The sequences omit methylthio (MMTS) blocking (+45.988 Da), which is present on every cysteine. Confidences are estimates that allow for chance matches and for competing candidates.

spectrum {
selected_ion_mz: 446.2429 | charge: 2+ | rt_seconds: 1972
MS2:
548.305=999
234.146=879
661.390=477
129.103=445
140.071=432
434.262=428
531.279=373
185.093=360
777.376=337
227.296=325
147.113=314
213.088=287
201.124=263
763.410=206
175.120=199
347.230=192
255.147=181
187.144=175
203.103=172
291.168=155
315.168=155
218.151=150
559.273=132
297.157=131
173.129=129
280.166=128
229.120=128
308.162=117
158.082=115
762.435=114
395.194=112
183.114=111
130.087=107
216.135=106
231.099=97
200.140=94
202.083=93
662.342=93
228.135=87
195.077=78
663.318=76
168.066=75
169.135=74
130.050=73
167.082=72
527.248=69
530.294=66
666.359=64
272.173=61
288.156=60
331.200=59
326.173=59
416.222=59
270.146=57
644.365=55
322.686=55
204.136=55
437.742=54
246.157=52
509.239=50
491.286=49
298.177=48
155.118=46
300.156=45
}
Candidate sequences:
* ETINSISK [0.99]
Elemental formula: C37H66N10O15; Monoisotopic mass: 890.4709 Da; Error: +0.4 ppm; Backbone bonds with an ion: 7 of 7; Neutral mass: 890.471 Da; Stretches of unproven order: none
Matched peaks: 548.305 y5, 234.146 y2, 661.390 y6, 129.103 y1-H2O, 434.262 y4, 531.279 y5-NH3, 147.113 y1, 213.088 b2-H2O, 201.124 internal SI, 347.230 y3, 203.103 a2, 315.168 internal INS, 297.157 internal INS-H2O, 173.129 internal SI-CO, 762.435 y7, 183.114 internal SI-H2O, 130.087 y1-NH3, 216.135 y2-H2O, 231.099 b2, 200.140 internal IN-CO, 202.083 internal NS, 228.135 internal IN, 527.248 b5-H2O, 530.294 y5-H2O, 288.156 internal SIS, 331.200 y6 2+, 326.173 b3-H2O, 270.146 internal SIS-H2O, 644.365 y6-NH3, 322.686 y6-NH3 2+

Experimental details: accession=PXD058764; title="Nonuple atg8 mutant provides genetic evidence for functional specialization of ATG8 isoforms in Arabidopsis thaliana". Organism: Arabidopsis thaliana. Recorded for this sample: strain: Col-0; material: seedlings, 7-day-old; extract: streptavidin pull-down of biotinylated proteins, on-bead trypsin digest. For digestion, trypsin was used. How were the spectra acquired? On Orbitrap Exploris 480, using HCD.